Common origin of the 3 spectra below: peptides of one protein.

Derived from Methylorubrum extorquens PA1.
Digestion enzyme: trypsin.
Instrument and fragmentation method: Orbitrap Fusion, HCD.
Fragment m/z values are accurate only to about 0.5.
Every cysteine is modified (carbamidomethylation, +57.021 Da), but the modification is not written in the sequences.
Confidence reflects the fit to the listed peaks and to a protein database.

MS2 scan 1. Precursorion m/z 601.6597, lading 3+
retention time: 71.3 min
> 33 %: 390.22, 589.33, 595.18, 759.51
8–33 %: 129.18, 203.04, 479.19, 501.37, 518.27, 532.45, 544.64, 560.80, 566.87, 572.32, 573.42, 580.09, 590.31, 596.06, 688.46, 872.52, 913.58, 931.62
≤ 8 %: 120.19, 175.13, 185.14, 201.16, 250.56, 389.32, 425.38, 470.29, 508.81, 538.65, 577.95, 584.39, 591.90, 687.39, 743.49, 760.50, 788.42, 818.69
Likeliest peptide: MKEIGMGALLAVAQGSAR
Confidence: near certain
Ion assignments: 589.33 -> y6; 759.51 -> y8; 390.22 -> y4; 518.27 -> y5; 688.46 -> y7; 590.31 -> y6 M+1; 931.62 -> b9; 913.58 -> b9-H2O; 572.32 -> y6-NH3; 872.52 -> y9; 760.50 -> y8 M+1; 175.13 -> y1; 389.32 -> b3

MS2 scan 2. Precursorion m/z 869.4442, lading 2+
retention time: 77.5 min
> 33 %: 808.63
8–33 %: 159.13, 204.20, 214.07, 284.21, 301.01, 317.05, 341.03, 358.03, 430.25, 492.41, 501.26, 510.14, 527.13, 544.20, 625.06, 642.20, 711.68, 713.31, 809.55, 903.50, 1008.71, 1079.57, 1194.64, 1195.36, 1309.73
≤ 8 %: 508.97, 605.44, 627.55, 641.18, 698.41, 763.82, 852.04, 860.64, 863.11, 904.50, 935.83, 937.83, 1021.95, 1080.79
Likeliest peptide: WNGADDAAEPPLALIGK
Confidence: near certain
Ion assignments: 808.63 -> y8; 809.55 -> y8 M+1; 642.20 -> b6-NH3; 1008.71 -> y10; 713.31 -> b7-NH3; 204.20 -> y2; 358.03 -> b3; 430.25 -> y4; 284.21 -> b2-NH3; 1079.57 -> y11; 501.26 -> y5; 317.05 -> y3; 301.01 -> b2; 1309.73 -> y13; 341.03 -> b3-NH3; 544.20 -> b5; 711.68 -> y7; 1194.64 -> y12; 527.13 -> b5-NH3; 860.64 -> prec-H2O^2; 641.18 -> b6-H2O

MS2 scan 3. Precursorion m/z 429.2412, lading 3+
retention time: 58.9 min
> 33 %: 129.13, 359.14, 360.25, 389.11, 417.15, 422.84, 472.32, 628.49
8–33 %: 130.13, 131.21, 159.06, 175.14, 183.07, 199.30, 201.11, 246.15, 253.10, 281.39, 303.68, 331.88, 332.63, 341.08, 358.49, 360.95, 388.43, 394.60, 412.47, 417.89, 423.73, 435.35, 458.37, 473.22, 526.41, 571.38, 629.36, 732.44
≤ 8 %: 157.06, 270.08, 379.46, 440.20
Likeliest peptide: SAEAVAEGVILAR
Confidence: near certain
Ion assignments: 472.32 -> y4; 359.14 -> b4 or y3; 628.49 -> y6; 246.15 -> y2; 175.14 -> y1; 473.22 -> y4 M+1; 571.38 -> y5; 358.49 -> b8^2; 159.06 -> b2; 629.36 -> y6 M+1; 270.08 -> b3-H2O; 157.06 -> y1-H2O; 440.20 -> b5-H2O; 379.46 -> y7^2

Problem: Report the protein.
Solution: Probable cytosol aminopeptidase (pepA, A9VXD6).

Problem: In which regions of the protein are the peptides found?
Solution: SAEAVAEGVILAR (172-184), MKEIGMGALLAVAQGSAR (221-238), WNGADDAAEPPLALIGK (247-263).

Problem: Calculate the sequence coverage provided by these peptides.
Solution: Together they cover 48 out of 497 residues (10%).